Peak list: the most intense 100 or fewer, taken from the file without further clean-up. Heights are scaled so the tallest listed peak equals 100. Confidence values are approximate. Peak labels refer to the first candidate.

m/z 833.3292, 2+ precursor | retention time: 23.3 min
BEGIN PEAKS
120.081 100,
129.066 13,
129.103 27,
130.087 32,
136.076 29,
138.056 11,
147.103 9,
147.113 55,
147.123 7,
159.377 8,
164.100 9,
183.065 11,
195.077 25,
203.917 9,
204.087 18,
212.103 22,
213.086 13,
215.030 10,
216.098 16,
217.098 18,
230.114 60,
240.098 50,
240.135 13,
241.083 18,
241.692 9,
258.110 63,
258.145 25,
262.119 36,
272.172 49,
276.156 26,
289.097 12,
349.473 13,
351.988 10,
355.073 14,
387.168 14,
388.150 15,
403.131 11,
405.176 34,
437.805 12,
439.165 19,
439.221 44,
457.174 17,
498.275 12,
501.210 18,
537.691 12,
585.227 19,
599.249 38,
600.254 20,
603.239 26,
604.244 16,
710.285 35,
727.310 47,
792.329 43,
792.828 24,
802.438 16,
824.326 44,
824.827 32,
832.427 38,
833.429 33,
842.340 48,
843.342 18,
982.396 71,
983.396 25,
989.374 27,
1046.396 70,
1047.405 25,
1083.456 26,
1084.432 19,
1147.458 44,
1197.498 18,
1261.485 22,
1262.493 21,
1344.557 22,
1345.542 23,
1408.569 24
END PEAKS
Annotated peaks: imm(F) 120.081 | y1-H2O 129.103 | y1-NH3 130.087 | imm(Y) 136.076 | y1 147.113 | int NT 216.098 | a2 230.114 | b2-H2O 240.098 | b2-NH3 241.083 | b2 258.110 | y2-H2O 258.145 | int FN 262.119 | y2 276.156 | int QC(+57.02) 289.097 | b3-H2O 387.168 | b3-NH3 388.150 | b3 405.176 | y3 439.221 | b4-H2O 501.210 | y4 599.249 | y4 M+1 600.254 | b5-NH3 603.239 | b5-NH3 M+1 604.244 | y5-NH3 710.285 | y5 727.310 | b7 824.326 | y6 842.340 | y6 M+1 843.342 | y8-CH4SO 982.396 | y8-CH4SO M+1 983.396 | y7 989.374 | y8 1046.396 | y8 M+1 1047.405 | y10 1261.485 | y10 M+1 1262.493 | y11-CH4SO 1344.557
ID: QEFNTGM(+15.99)DQC(+57.02)YEK 0.99
Molecular formula: C68H100N18O27S2; Theoretical neutral mass: 1664.6447 Da; Error: -0.5 ppm; Bond coverage: 10 of 12

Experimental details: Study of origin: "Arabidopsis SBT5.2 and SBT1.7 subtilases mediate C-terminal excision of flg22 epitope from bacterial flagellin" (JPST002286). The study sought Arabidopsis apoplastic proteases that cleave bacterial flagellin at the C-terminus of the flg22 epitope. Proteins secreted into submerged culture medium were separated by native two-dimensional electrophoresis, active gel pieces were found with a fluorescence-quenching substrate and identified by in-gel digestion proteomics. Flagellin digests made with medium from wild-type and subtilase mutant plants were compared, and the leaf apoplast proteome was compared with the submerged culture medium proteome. Sample details: organism: Arabidopsis thaliana; strain: Columbia; material: submerged culture medium; genotype: wild type; medium: B5 liquid medium with 1% sucrose; extract: Lys-C/trypsin digest. The digest was prepared with trypsin. For these measurements the instrument was Q Exactive and fragmentation was done by HCD.